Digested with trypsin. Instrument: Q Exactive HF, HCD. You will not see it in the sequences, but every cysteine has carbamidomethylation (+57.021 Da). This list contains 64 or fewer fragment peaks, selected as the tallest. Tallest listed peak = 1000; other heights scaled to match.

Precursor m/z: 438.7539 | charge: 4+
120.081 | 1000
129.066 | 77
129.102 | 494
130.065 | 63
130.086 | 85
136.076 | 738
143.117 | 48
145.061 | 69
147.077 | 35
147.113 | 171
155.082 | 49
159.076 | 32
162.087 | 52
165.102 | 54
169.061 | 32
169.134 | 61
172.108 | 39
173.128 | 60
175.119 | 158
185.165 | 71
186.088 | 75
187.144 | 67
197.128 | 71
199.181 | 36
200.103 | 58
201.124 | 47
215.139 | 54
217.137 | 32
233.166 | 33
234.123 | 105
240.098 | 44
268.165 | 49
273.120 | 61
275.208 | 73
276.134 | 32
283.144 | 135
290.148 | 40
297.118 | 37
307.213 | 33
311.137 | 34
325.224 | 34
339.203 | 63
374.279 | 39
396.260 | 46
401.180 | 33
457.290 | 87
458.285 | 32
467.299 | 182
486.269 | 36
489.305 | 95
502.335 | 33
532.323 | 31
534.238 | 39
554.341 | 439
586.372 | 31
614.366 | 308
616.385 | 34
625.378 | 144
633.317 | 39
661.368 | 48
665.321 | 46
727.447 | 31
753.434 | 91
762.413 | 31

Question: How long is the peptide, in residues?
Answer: A total of 17 residues.

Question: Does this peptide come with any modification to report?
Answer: Negative.

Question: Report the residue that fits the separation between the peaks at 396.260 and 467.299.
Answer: The match is alanine (A): gap 71.039, residue mass 71.037.

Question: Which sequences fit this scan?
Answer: KPVAAFISGQQAPPGKR (confidence 0.99)

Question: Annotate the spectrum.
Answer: 120.081 immonium F, 172.108 y3-NH3 2+, 175.119 y1, 268.165 int. PVA, 273.120 int. SGQ, 290.148 int. AAF, 307.213 b3-H2O, 325.224 b3, 339.203 int. PVAA, 396.260 b4, 401.180 int. SGQQ, 457.290 y4, 467.299 b5, 486.269 int. PVAAF, 554.341 y5, 586.372 a6, 614.366 b6, 625.378 y6, 727.447 b7, 753.434 y7

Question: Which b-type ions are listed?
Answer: b3, b4, b5, b6 and b7.

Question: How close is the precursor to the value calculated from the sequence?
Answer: The error is +1.3 ppm, given a calculated m/z of 438.7533.

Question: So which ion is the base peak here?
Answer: The peak at m/z 120.081 is immonium F: the immonium ion of phenylalanine.